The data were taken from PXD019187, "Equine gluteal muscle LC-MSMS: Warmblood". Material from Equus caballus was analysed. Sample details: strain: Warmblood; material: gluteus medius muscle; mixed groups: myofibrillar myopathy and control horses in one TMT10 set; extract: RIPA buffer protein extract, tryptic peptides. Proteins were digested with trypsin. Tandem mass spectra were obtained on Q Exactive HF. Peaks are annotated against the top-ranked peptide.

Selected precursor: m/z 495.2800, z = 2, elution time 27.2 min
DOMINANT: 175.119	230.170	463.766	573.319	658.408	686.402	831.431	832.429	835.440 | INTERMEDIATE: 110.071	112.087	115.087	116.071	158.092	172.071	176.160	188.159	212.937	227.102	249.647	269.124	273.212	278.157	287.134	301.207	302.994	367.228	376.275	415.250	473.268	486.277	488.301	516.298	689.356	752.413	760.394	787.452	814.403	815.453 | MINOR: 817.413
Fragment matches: 175.119 -> y1, 689.356 -> y7, 301.207 -> b1, 415.250 -> b3, 516.298 -> b4, 573.319 -> b5, 686.402 -> b6, 815.453 -> b7, 158.092 -> y1-NH3, 287.134 -> y2-NH3, 273.212 -> a1, 488.301 -> a4, 658.408 -> a6, 787.452 -> a7, 486.277 -> precursor-H2O^2, 112.087 -> immonium R-NH3, 230.170 -> whole tag
Sequences that fit:
1) (tmt)-AGGTGLER, very strong
Mods: a TMT 6/10/11-plex tag on the N-terminus | Calculated mass: 988.5504 Da | Precursor error: -5.0 ppm | Intensity explained: 55% | Bond coverage: 6 of 7 | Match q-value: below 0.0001 | Taxon: Equus caballus | Residues whose order the peaks leave open: none